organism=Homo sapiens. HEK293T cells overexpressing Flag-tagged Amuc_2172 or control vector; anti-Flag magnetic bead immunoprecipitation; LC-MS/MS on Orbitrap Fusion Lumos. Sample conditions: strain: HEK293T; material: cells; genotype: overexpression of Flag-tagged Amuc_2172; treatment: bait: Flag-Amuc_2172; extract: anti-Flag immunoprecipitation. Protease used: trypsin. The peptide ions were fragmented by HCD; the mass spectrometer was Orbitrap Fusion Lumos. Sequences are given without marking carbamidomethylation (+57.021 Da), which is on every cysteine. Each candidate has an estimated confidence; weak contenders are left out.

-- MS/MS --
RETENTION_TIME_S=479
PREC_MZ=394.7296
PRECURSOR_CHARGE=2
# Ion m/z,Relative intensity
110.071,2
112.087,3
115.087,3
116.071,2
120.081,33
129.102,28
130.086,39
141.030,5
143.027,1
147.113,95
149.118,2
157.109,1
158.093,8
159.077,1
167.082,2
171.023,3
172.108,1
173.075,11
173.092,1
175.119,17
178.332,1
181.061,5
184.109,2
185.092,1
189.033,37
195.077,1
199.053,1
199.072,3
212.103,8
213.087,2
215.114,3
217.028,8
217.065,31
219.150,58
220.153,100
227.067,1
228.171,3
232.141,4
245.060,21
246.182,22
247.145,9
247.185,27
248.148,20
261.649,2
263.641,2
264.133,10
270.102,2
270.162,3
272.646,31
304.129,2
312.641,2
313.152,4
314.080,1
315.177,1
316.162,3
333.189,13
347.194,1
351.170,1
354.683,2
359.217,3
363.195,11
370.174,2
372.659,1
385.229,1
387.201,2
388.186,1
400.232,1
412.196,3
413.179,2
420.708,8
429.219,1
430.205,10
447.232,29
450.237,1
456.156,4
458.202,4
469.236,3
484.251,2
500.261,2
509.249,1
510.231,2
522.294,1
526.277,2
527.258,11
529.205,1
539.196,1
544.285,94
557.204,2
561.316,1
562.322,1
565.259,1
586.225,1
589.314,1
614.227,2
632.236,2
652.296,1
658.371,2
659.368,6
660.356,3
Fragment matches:
ion	m/z
y1	147.113
y1-NH3	130.086
y1-H2O	129.102
b5-H2O++	248.148
y6	660.356
y3	347.194
y5	589.314
Top hit: KALEAEK, about even, 55%
Measured neutral mass: 787.445 Da